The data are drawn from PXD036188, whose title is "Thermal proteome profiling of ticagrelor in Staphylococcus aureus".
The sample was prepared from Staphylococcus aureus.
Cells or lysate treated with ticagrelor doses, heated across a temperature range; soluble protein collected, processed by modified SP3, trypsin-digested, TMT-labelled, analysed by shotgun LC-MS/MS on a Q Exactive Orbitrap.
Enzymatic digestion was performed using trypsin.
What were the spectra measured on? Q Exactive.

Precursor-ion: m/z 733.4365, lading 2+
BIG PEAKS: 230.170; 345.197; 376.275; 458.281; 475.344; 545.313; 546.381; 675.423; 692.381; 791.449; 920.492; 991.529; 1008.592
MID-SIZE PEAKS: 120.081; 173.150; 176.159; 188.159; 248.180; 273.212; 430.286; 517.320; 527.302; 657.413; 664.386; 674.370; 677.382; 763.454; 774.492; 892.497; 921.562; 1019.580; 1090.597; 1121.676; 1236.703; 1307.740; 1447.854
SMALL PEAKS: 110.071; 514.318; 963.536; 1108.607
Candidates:
1) [TMT6plex]-DISFVEAVK[TMT6plex]: confident
PTMs: a TMT 6/10/11-plex tag on the N-terminus and a TMT 6/10/11-plex tag on K9
Formula: C62[13C]8H114N12[15N]2O19
Precursor mass error: -0.6 ppm
Explained intensity: 89%
Backbone bonds with an ion: 8 of 8
Observed mass: 1464.858 Da
Peak identities: 120.081 imm(F); 230.170 tag ion; 345.197 b1; 376.275 y1; 430.286 a2; 458.281 b2; 475.344 y2; 517.320 a3; 527.302 b3-H2O; 545.313 b3; 546.381 y3; 657.413 y4-H2O; 664.386 a4; 674.370 b4-H2O; 675.423 y4; 692.381 b4; 763.454 a5; 774.492 y5; 791.449 b5; 892.497 a6; 920.492 b6; 921.562 y6; 963.536 a7; 991.529 b7; 1008.592 y7; 1090.597 b8; 1121.676 y8